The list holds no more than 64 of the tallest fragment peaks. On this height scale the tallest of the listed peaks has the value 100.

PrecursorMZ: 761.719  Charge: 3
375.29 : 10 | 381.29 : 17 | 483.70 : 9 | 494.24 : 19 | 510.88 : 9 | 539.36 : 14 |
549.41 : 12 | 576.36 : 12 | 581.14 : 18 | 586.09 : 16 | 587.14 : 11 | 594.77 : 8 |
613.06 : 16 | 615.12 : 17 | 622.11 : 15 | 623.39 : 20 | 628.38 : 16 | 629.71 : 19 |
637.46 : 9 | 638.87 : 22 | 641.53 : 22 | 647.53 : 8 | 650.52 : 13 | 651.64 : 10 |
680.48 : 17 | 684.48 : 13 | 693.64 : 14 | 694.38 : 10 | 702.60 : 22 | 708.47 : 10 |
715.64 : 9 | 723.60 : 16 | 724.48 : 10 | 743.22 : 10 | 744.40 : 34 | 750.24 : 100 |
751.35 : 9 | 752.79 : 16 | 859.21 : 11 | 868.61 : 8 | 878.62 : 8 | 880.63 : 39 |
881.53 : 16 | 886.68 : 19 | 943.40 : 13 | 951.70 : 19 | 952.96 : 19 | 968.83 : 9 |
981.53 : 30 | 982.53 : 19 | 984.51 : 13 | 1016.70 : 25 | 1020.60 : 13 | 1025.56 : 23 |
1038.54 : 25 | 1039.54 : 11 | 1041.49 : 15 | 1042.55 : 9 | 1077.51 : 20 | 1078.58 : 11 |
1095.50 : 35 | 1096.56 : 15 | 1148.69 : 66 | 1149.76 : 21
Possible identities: {"INHAISNSFGFGGTN[Deamidated]GTILFSK": "95%"}
Modified residues: deamidation on N15
Molecular formula: C103H155N27O32
Share of listed intensity explained: 43%
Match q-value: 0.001
Residues whose order the peaks leave open: I1-I5, S6-N7, S8-F9, N15-G16, T17-I18, S21-K22
Fragment assignments: y(3) 381.29 | y(4) 494.24 | y(6) 708.47 | y(8) 880.63 | y(9) 981.53 | y(10) 1038.54 | y(11) 1095.50 | y(12)²⁺ 622.11 | y(13)²⁺ 650.52 | b(5) 549.41 | b(7) 750.24 | b(9) 984.51 | b(10) 1041.49 | b(11)²⁺ 594.77 | b(12)²⁺ 623.39 | b(14)²⁺ 702.60 | b(20)²⁺ 1025.56 | b(7) isotope 751.35 | y(8) isotope 881.53 | y(9) isotope 982.53 | y(10) isotope 1039.54 | b(10) isotope 1042.55 | y(11) isotope 1096.56

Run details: Organisms in this study: Bathymodiolus thermophilus and Bathymodiolus azoricus. Experimental condition: material: gill tissue. The protease here was trypsin. Expect fragment mass errors of up to 0.5 m/z.